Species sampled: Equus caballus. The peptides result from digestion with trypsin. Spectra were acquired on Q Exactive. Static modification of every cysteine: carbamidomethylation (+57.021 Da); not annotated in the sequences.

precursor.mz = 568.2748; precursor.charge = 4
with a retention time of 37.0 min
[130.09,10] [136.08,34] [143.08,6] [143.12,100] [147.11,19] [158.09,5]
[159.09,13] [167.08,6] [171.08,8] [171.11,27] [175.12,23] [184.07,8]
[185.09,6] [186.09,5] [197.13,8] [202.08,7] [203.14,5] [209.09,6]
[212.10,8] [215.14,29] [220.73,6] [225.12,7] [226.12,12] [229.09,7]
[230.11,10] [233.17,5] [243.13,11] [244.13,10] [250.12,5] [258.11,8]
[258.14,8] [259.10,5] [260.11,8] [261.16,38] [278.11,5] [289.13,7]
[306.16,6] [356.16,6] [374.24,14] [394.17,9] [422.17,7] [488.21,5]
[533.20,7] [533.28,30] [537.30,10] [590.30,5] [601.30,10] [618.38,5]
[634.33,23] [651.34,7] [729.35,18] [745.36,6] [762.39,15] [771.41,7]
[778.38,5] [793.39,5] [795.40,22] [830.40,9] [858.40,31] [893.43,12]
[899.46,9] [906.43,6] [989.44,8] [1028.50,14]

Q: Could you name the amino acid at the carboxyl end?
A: K (lysine).

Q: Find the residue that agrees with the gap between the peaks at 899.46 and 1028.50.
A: Gap of 129.04 observed, consistent with residue mass 129.04 for glutamate (E).

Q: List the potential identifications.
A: AVSDRELQEMSTQGSNYINK
How sure: 0.99
Other candidates: none

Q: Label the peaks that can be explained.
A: 130.09 -> y1-NH3 | 136.08 -> imm Y | 143.12 -> a2 | 147.11 -> y1 | 158.09 -> internal-QG-CO | 171.11 -> b2 | 184.07 -> internal-SN-H2O | 186.09 -> internal-QG | 202.08 -> internal-SN | 212.10 -> internal-TQ-H2O | 215.14 -> internal-EL-CO | 225.12 -> internal-EL-H2O | 230.11 -> internal-TQ | 243.13 -> internal-EL | 244.13 -> y2-NH3 | 250.12 -> internal-NY-CO | 258.11 -> internal-QE | 258.14 -> b3 | 259.10 -> internal-GSN | 261.16 -> y2 | 278.11 -> internal-NY | 374.24 -> y3 | 422.17 -> internal-GSNY | 488.21 -> internal-SDRE | 537.30 -> y4 | 651.34 -> y5 | 771.41 -> b7 | 795.40 -> y7 | 899.46 -> b8 | 906.43 -> y8-NH3 | 1028.50 -> b9

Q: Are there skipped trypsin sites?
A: Missed sites: 1, after R5.

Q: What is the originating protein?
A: Clusterin (CLU, Q29482), residues 24 to 43.